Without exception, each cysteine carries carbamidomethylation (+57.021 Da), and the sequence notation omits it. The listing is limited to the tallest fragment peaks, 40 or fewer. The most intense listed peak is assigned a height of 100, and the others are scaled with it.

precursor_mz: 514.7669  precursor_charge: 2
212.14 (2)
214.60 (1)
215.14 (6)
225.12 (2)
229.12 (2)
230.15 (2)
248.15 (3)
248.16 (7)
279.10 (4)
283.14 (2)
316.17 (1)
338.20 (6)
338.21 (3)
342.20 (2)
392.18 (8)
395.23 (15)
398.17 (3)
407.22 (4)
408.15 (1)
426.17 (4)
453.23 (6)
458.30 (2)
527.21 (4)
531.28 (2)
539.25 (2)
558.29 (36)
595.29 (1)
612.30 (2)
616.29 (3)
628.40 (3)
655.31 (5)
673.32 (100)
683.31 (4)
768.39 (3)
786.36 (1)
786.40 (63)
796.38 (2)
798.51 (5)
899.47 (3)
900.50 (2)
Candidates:
* ELIDYFTK: 99%
Mods: none | Molecular formula: C49H73N9O15 | Precursor mass error: -3.3 ppm | From protein: Uncharacterized protein (Amuc_0284, B2UMS0) | Protein positions: 79-86 | Taxon: Akkermansia muciniphila
Peak labels:
- b2-H2O, 225.12
- int. ID, 229.12
- y2-H2O, 230.15
- y2, 248.16
- int. DY, 279.10
- b3-H2O, 338.20
- int. LID, 342.20
- int. IDY, 392.18
- y3, 395.23
- int. DYF, 426.17
- b4-H2O, 453.23
- int. DYFT, 527.21
- int. IDYF, 539.25
- y4, 558.29
- b5-H2O, 616.29
- y5-H2O, 655.31
- y5, 673.32
- y6-H2O, 768.39
- y6, 786.40

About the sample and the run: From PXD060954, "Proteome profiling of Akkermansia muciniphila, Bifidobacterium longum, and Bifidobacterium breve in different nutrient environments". The sample material stems from Akkermansia muciniphila ATCC BAA-835. Experimental condition: strain: ATCC BAA-835; treatment: monoculture; medium: BHI base medium; material: cell pellet; time: 24 h. Digestion was done with trypsin. For these measurements the instrument was timsTOF Pro.